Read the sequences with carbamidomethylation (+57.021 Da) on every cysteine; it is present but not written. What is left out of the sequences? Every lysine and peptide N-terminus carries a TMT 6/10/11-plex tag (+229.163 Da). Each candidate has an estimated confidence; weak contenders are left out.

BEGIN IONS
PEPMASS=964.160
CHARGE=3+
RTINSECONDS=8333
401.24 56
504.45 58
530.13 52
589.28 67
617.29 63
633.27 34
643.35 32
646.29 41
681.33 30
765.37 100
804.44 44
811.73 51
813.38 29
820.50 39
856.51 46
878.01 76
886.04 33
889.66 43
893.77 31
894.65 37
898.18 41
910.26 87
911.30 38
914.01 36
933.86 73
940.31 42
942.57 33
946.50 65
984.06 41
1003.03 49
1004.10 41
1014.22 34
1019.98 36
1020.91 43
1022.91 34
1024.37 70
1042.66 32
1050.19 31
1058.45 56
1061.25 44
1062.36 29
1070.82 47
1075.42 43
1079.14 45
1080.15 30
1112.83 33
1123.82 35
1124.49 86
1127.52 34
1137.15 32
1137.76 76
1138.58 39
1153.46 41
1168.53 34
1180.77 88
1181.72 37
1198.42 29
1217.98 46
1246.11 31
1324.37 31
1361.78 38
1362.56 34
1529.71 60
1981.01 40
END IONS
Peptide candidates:
1) QLWFPSNYVEEMINPAVLEPER - 0.90
Modifications: only the fixed ones; Molecular formula: C130[13C]4H201N30[15N]O38S; Taxon: Mus musculus; Residues whose order the peaks leave open: Q1-F4, P5-E11, P20-R22
Peak labels: 401.24 = y3, 530.13 = y4, 643.35 = y5, 804.44 = b4, 811.73 = b11++, 813.38 = y7, 910.26 = y8, 911.30 = y8 isotope, 933.86 = b13++, 1024.37 = y9, 1075.42 = b16++, 1124.49 = b17++, 1137.76 = y10, 1138.58 = y10 isotope, 1246.11 = b19++, 1981.01 = b14

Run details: The sample was sourced from Mus musculus. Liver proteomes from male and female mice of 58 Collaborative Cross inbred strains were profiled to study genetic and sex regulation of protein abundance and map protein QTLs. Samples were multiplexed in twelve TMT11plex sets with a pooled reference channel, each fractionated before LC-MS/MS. Sample details: material: liver; strain: Collaborative Cross inbred strains (mixed); mixed: 10 Collaborative Cross mice of both sexes plus pooled reference channel. Proteolysis: trypsin. Which instrument and fragmentation? Orbitrap Fusion Lumos and CID. Fragment tolerance: 0.5 m/z.